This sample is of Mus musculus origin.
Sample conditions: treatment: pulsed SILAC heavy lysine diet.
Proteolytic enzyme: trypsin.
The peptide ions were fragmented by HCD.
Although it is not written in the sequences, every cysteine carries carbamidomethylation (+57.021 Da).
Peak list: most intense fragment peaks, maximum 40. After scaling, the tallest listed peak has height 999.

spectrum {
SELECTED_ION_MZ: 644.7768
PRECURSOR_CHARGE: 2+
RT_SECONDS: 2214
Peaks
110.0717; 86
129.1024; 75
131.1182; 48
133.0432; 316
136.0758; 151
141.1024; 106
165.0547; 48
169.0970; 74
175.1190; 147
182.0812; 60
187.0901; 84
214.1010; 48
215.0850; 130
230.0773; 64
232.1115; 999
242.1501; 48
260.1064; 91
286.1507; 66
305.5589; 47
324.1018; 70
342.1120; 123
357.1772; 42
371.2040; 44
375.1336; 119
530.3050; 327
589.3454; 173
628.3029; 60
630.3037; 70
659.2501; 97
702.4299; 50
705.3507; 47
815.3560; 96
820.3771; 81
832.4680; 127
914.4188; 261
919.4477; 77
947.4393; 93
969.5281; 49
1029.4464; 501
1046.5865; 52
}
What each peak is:
mz,ion
182.0812,y1 +Y
342.1120,y2 +C
659.2501,y5 +PGY
815.3560,y6 +R
914.4188,y7 +V
1029.4464,y8 +D
260.1064,b2 +CV
375.1336,b3 +D
630.3037,b5 +VR
947.4393,b8 +PGY
324.1018,y2-H2O
133.0432,a1
232.1115,a2
919.4477,a8
371.2040,int. DVR
136.0758,Y immonium
Top hit: CVDVRPGYCY
Confidence: high
PTMs: only the fixed ones
Chemical formula: C55H81N15O17S2
Calculated monoisotopic mass: 1287.5376 Da
Precursor mass error: +1.1 ppm
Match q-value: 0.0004
Source protein: Fibrillin-1 (Fbn1, Q61554)
Position in protein: 328-337
Organism: Mus musculus
Measured neutral mass: 1287.539 Da
Residues whose order the peaks leave open: C1-V2, P6-Y8